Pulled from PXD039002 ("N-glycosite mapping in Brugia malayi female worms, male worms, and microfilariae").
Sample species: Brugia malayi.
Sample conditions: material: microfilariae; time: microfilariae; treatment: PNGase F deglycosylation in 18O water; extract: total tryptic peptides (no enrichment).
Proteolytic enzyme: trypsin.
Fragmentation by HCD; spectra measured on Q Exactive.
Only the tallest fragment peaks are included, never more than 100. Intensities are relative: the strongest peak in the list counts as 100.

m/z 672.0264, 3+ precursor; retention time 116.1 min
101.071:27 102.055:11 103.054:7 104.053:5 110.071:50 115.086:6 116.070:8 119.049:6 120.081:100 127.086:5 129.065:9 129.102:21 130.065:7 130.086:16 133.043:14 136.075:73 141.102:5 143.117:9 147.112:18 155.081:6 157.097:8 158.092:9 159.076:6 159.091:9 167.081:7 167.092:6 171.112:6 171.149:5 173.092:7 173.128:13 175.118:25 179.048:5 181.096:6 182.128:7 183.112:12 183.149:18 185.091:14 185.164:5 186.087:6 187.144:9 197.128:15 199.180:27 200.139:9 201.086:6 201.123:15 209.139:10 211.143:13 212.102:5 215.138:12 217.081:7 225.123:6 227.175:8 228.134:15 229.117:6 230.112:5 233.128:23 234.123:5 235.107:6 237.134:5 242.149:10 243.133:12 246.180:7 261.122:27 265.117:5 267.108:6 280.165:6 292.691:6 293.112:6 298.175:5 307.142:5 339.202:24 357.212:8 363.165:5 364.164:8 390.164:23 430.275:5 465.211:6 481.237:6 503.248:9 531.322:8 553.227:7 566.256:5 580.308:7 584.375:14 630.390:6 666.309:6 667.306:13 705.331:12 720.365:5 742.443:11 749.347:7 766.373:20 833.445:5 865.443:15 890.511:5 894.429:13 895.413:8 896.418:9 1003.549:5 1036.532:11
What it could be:
1. TLEHVASIANIVVTTTGC(+57.02)K [99%]
PTMs: carbamidomethylation on C18 | Error: +0.4 ppm | Explained intensity: 24% | Bond coverage: 12 of 18 | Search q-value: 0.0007
Identified fragments:
  147.112 y1
  307.142 y2
  364.164 y3
  465.211 y4
  566.256 y5
  667.306 y6
  766.373 y7
  865.443 y8
  215.138 b2
  481.237 b4
  580.308 b5
  1036.532 b10
  129.102 y1-18
  130.086 y1-17
  749.347 y7-17
  197.128 b2-18
  720.365 b7-18
  833.445 b8-18
  187.144 a2
  102.055 imm E
  110.071 imm H
  133.043 imm C(cam)
Probably mixed in: YPYELTQINFASPLQVK/3 at m/z 671.02, with y2 246.180, b2 261.122, b4 553.227, y5 584.375, b5 666.309, y7 742.443, b7 895.413, y9 1003.549